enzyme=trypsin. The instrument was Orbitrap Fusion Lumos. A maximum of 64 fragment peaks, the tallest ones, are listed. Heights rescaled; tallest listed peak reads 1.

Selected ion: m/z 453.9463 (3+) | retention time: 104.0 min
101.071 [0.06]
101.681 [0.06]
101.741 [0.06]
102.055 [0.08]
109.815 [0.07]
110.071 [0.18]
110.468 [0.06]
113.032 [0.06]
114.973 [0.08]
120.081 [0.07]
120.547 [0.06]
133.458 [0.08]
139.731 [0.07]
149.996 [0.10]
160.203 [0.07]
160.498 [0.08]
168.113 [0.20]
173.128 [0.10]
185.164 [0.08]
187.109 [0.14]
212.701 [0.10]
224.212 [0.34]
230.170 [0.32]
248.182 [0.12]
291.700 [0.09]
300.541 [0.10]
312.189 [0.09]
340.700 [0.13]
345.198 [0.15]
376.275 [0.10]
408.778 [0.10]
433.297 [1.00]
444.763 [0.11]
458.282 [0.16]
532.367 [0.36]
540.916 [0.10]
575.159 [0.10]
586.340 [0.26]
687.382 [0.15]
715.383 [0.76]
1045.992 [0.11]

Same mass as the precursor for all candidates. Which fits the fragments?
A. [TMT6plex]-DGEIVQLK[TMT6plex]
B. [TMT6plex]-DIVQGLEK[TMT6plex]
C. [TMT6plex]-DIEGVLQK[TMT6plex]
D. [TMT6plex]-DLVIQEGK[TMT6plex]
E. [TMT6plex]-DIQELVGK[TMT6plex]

E. The b and y ions that match come to 2 for A, 3 for B, 3 for C, 4 for D and 7 for E.

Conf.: 99%
Fragment annotation: 433.297 is y2, 715.383 is b4, 532.367 is y3, 230.170 is intact tag, 586.340 is b3, 458.282 is b2, 345.198 is b1, 376.275 is y1, 102.055 is immonium E, 101.071 is immonium Q